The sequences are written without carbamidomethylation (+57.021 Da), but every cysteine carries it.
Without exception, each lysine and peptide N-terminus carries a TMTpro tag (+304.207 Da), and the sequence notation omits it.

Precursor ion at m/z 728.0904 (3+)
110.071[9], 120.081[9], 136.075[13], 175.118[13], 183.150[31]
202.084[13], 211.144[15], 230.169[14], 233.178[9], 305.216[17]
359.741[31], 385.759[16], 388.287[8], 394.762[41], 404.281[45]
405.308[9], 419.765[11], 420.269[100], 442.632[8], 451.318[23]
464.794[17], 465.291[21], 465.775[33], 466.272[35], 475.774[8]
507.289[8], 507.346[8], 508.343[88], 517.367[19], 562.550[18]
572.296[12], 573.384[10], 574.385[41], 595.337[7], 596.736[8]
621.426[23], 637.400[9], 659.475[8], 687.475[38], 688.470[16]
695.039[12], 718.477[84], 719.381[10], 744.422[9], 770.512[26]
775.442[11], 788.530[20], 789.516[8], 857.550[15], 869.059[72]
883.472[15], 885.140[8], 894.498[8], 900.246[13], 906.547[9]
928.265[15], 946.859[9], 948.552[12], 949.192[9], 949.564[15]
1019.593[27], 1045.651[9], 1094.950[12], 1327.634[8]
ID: VIGLTCALGSGMPLGK
Confidence in the match: very high
Also possible: none close
Mods: only the fixed ones | Formula: C84[13C]14H170N20[15N]4O26S2 | Calculated mass: 2181.2511 Da | Error: -0.8 ppm | Matched intensity: 40% | Bond coverage: 12 of 15 | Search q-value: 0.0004 | Protein match: Chloride channel protein 2 (CLCN2, P51788) | Protein positions: 189-204 | Organism: Homo sapiens | Order not shown by the fragments: L8-S10, G11-M12
Interpreted peaks: 451.32 y(1)+, 508.34 y(2)+, 621.43 y(3)+, 718.48 y(4)+, 359.74 y(4)++, 906.55 y(6)+, 404.28 b(1)+, 517.37 b(2)+, 574.39 b(3)+, 687.48 b(4)+, 788.53 b(5)+, 948.55 b(6)+, 1019.59 b(7)+, 770.51 b(5)-H2O+, 659.48 a(4)+, 202.08 internal-GSG, 305.22 whole tag

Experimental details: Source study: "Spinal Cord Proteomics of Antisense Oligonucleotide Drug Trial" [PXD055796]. The biological material was derived from Homo sapiens. Sample conditions: run type: fraction series; material: spinal cord tissue; extract: high-pH reversed-phase peptide fraction; fraction: 49. Proteolysis was carried out with trypsin. Run on Orbitrap Astral, fragmented with HCD.